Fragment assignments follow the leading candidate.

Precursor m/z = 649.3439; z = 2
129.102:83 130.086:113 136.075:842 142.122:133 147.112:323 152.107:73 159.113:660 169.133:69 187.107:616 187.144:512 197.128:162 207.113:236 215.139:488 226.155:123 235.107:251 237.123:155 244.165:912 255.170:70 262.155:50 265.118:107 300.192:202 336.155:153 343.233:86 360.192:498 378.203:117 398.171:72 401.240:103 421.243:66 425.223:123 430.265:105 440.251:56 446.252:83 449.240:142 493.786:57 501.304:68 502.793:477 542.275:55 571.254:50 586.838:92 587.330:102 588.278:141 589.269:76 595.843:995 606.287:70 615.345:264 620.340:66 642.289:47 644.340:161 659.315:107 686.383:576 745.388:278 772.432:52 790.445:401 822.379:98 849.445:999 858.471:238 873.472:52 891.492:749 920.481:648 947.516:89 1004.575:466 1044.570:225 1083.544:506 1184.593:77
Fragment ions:
y1: 147.112
y2: 244.165
y3: 343.233
y4: 430.265
y5: 501.304
y6: 615.345
y7: 686.383
y8: 849.445
y8^2: 425.223
y9: 920.481
y10: 1083.544
y10^2: 542.275
y11: 1184.593
b2: 215.139
b3: 378.203
b4: 449.240
y1-H2O: 129.102
y1-NH3: 130.086
y2-H2O: 226.155
b2-H2O: 197.128
b3-H2O: 360.192
a2: 187.144
a4: 421.243
internal-SV-CO: 159.113
internal-SV: 187.107
internal-YA-CO: 207.113
internal-YA: 235.107
internal-TY-CO: 237.123
internal-TY: 265.118
internal-TYA: 336.155
internal-YAY: 398.171
Y immonium: 136.075
Suggested sequence: LTYAYANASVPK (prob. 0.99)
Mods: none | Formula: C60H92N14O18 | Precursor error: +1.4 ppm | Cleavages seen: 11 of 11 | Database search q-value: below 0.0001 | Measured neutral mass: 1296.673 Da

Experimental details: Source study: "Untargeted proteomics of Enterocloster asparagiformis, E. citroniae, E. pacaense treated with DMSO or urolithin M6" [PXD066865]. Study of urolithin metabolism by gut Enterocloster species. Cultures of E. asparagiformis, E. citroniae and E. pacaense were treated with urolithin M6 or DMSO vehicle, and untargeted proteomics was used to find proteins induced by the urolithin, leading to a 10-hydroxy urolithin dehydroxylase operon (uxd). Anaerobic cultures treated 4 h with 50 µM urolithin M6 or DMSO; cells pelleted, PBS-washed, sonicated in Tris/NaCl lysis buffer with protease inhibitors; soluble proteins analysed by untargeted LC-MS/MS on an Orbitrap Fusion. Sample details: material: cell lysate; treatment: vehicle (DMSO); time: 4 h. Enzyme: trypsin. The instrument was Orbitrap Fusion.